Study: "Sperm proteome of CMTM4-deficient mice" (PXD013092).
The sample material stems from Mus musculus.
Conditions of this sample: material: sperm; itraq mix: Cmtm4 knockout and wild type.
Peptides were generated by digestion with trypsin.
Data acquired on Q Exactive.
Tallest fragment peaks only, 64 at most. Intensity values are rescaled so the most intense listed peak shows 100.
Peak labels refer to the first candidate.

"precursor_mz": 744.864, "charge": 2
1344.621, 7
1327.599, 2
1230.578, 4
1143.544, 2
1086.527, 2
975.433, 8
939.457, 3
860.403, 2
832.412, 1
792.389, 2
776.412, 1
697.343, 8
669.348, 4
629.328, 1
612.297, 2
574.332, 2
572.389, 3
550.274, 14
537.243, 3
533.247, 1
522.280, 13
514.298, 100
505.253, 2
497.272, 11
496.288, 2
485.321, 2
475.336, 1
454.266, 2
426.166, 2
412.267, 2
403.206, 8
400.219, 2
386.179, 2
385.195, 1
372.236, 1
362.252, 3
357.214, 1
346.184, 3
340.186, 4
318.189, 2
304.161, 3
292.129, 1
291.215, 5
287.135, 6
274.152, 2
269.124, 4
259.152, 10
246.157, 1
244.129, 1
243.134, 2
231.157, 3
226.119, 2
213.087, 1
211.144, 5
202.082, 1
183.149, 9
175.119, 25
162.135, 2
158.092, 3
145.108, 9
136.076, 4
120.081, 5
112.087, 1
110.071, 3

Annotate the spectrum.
{"175.119": "y1", "304.161": "y2", "514.298": "y4", "629.328": "y5", "792.389": "y6", "939.457": "y7", "1086.527": "y8", "1143.544": "y9", "1230.578": "y10", "259.152": "b1", "346.184": "b2", "403.206": "b3", "550.274": "b4", "697.343": "b5", "860.403": "b6", "975.433": "b7", "158.092": "y1-NH3", "287.135": "y2-NH3", "400.219": "y3-NH3", "496.288": "y4-H2O", "497.272": "y4-NH3", "612.297": "y5-NH3", "385.195": "b3-H2O", "386.179": "b3-NH3", "533.247": "b4-NH3", "231.157": "a1", "318.189": "a2", "522.280": "a4", "669.348": "a5", "832.412": "a6", "183.149": "internal-PI-CO", "211.144": "internal-PI", "213.087": "internal-DP", "243.134": "internal-IE", "292.129": "internal-SGF", "340.186": "internal-PIE", "426.166": "internal-FYD", "112.087": "R-NH3 immonium", "120.081": "F immonium", "136.076": "Y immonium", "145.108": "cleaved tag"}

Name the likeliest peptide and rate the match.
[iTRAQ4plex]-NSGFFYDPIER (confident)

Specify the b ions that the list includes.
b1, b2, b3, b4, b5, b6 and b7.

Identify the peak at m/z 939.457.
m/z: 939.457 | Ion: y7 | Description: the last 7 residues (FYDPIER), charge 1+

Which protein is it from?
Radial spoke head protein 3 homolog A (Rsph3a, Q3UFY4), residues 402 to 412; number of other genes with the same peptide: 1.

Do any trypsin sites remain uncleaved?
No.